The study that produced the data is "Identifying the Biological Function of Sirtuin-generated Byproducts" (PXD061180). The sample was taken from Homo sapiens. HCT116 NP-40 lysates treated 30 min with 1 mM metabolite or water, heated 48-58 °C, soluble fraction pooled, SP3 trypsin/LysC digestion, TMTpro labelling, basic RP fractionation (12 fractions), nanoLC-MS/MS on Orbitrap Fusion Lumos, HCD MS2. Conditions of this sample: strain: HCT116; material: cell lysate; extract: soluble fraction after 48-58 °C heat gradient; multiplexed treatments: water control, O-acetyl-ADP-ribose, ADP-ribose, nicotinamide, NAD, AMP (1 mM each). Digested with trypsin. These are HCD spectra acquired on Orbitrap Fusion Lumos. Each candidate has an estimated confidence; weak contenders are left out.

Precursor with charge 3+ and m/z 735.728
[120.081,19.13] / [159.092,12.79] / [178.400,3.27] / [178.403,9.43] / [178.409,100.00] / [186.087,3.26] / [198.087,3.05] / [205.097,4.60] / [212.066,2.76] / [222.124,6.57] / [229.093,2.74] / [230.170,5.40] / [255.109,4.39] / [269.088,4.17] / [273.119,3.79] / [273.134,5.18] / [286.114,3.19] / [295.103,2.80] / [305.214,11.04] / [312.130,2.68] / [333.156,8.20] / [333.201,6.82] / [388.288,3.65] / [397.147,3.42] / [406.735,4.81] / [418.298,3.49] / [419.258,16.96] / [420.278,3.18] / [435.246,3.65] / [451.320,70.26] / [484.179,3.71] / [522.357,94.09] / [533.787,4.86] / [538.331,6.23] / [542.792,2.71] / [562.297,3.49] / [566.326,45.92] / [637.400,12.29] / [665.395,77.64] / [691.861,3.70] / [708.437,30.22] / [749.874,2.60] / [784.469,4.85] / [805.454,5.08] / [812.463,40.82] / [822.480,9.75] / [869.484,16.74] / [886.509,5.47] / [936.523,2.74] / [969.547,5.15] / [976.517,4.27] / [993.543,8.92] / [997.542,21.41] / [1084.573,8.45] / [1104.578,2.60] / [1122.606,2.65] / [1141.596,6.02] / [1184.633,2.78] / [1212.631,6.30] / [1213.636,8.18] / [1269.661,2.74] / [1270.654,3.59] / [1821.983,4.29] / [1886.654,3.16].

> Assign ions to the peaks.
{"451.320": "y1 +K(+304.21)", "522.357": "y2 +A", "708.437": "y3 +W", "822.480": "y4 +N", "936.523": "y5 +N", "993.543": "y6 +G", "419.258": "b1 +(+304.21)-N", "566.326": "b2 +F", "665.395": "b3 +V", "812.463": "b4 +F", "869.484": "b5 +G", "997.542": "b6 +Q", "1084.573": "b7 +S", "1141.596": "b8 +G", "1212.631": "b9 +A", "1269.661": "b10 +G", "805.454": "y4-NH3", "976.517": "y6-NH3", "1104.578": "y8-NH3", "538.331": "a2", "637.400": "a3", "784.469": "a4", "969.547": "a6", "1184.633": "a9", "186.087": "GQ internal", "205.097": "FG internal", "229.093": "NN internal", "255.109": "GQS-H2O internal", "273.119": "GQS internal", "286.114": "GNN internal", "333.156": "FGQ internal", "120.081": "Imm-F", "159.092": "Imm-W", "305.214": "cleaved tag", "1213.636": "b9 M+1", "1270.654": "b10 M+1"}

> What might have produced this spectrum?
(+304.21)-NFVFGQSGAGNNWAK(+304.21) [99%]

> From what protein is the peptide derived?
Tubulin beta-4A chain (TUBB4A, P04350), residues 89 to 103; number of other genes with the same peptide: 4.